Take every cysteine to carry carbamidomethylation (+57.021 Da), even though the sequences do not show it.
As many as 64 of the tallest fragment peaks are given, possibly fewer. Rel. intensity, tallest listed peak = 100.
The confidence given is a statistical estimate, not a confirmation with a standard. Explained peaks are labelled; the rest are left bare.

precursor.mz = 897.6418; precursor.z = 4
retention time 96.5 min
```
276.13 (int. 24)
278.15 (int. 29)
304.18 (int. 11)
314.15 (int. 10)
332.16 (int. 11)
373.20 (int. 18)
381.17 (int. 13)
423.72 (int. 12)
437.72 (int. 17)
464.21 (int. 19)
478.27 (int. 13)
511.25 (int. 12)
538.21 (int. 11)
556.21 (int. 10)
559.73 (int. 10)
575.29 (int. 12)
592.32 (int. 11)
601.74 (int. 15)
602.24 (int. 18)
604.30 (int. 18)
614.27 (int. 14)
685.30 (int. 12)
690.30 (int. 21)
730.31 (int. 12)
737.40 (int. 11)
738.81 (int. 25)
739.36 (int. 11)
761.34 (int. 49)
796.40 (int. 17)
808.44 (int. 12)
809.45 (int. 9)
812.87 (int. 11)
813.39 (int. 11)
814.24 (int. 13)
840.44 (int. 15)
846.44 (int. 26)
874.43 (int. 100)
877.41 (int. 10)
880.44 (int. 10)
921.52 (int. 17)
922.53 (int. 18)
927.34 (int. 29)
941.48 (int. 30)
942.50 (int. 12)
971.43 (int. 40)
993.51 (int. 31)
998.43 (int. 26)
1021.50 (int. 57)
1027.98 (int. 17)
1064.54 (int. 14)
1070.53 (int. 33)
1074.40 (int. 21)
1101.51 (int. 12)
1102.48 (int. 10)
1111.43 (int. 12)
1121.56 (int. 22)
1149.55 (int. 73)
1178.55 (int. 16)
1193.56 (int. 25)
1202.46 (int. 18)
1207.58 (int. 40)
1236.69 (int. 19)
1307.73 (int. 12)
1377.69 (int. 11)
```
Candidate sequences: none found
Neutral mass: 3586.538 Da

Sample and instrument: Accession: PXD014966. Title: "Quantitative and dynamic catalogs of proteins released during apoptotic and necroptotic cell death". Source species: Homo sapiens. The digestion used trypsin. MS2 fragmentation method: HCD.